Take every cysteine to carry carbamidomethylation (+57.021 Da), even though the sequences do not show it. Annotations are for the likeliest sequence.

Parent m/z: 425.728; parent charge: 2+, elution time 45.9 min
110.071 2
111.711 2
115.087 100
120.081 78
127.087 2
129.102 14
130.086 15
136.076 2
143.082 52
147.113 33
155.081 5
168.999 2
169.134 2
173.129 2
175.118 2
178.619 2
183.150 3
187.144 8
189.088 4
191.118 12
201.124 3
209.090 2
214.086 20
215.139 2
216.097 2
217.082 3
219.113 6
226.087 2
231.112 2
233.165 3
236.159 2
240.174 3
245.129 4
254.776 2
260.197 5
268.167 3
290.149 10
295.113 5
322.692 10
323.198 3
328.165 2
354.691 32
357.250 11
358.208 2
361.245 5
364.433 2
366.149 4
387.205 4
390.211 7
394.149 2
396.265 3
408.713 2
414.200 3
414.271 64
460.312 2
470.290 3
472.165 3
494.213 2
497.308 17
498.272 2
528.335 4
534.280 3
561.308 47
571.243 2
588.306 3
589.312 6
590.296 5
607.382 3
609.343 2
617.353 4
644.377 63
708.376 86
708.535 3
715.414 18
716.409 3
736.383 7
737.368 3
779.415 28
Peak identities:
147.11 → y1 +K
260.20 → y2 +L
357.25 → y3 +P
414.27 → y4 +G
561.31 → y5 +M(ox)
708.38 → y6 +F
354.69 → y6(2+)
779.42 → y7 +A
390.21 → y7(2+)
143.08 → b2 +AA
290.15 → b3 +F
129.10 → y1-18
130.09 → y1-17
497.31 → y5-64
644.38 → y6-64
322.69 → y6-64(2+)
715.41 → y7-64
358.21 → y7-64(2+)
115.09 → a2
127.09 → int(GP-28)
155.08 → int(GP)
191.12 → int(AF-28)
219.11 → int(AF)
268.17 → int(GPL)
295.11 → int(FM(ox))
366.15 → int(AFM(ox))
120.08 → immonium F
Putative peptide: AAFM(ox)GPLK
Estimated probability: 0.99
Modified residues: oxidation on M4; Elemental formula: C39H63N9O10S; Monoisotopic mass: 849.4419 Da; Intensity explained: 81%; Organism: Ramazzottius varieornatus; Neutral mass: 849.441 Da

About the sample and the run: The study's record names Ramazzottius varieornatus and Hypsibius exemplaris. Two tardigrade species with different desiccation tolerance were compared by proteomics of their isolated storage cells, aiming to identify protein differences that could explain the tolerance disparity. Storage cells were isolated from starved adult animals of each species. Sample conditions: material: storage cells; treatment: starved 48 h. Peptides were generated by digestion with trypsin. Instrument used: Orbitrap Exploris 480. Fragmentation used: HCD.